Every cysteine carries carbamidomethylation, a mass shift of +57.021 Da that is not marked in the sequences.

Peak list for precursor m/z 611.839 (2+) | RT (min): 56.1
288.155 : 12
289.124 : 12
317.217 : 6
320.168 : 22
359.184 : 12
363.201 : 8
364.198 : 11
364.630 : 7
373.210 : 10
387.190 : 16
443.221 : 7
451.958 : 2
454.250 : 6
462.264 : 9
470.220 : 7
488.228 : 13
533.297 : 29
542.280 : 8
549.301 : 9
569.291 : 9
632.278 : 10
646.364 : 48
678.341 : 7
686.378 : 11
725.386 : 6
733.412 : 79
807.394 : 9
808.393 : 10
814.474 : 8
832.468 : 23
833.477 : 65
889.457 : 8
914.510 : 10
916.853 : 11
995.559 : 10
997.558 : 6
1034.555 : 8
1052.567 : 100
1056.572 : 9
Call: AVGYVSITDAVK [confident]
Modifications: none | Bond coverage: 6 of 11 | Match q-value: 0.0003 | Source protein: Cu2+-exporting ATPase (SAMN05444388_103172, A0A1M5KQH5) | Protein positions: 646-657 | Species: Flavobacterium johnsoniae | Neutral mass: 1221.663 Da | Residues whose order the peaks leave open: A1-V2, S6-I7, T8-D9, A10-K12
Assignments:
y10 1052.567
y7 733.412
y5 533.297
y8 832.468
internal TDAV 387.190
y9 995.559
y8-H2O 814.474
y10-H2O 1034.555
y3 317.217

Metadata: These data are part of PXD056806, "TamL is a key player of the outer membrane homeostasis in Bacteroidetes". The sample analysed here came from Flavobacterium johnsoniae. Sample details: medium: CYE medium. The digestion used trypsin. Data acquired on timsTOF Pro.